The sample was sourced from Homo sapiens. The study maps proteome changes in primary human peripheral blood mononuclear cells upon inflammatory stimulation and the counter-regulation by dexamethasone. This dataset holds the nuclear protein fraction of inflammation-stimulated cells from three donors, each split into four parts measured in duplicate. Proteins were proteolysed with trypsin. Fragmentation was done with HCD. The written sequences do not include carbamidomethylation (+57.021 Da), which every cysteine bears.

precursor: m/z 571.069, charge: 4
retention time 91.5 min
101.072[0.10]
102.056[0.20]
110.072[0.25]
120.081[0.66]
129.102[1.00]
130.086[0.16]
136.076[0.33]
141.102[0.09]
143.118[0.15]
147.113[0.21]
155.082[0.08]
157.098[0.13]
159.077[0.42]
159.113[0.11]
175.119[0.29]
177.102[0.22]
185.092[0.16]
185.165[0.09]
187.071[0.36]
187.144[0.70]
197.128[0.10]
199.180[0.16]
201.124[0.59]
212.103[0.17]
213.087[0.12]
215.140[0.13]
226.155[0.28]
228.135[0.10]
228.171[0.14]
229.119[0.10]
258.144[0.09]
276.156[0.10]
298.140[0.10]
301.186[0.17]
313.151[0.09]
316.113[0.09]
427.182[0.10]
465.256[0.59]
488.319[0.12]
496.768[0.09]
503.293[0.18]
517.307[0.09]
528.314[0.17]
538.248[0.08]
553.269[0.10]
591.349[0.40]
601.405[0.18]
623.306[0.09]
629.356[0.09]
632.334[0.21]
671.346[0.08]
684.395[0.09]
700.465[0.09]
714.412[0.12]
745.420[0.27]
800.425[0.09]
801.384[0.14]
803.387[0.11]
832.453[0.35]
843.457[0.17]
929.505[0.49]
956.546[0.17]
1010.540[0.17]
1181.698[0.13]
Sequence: VKM[+15.9949]PDVDISVPKIEGDLKGPK - fairly confident
Molecular formula: C101H173N25O32S
Monoisotopic mass: 2280.2399 Da
From protein: Neuroblast differentiation-associated protein AHNAK (AHNAK, Q09666)
Organism: Homo sapiens
Precursor neutral mass: 2280.247 Da
Interpreted peaks: Imm-E (102.06) | y1-H2O+ (129.10) | y1-NH3+ (130.09) | y1+ (147.11) | y2-H2O+ (226.16) | b2+ (228.17) | y3+ (301.19) | y11++ (591.35) | y13++ (684.40) | y7+ (714.41) | b7+ (801.38) | y8+ (843.46) | y9+ (956.55) | b19-H2O++ (1010.54) | y11+ (1181.70)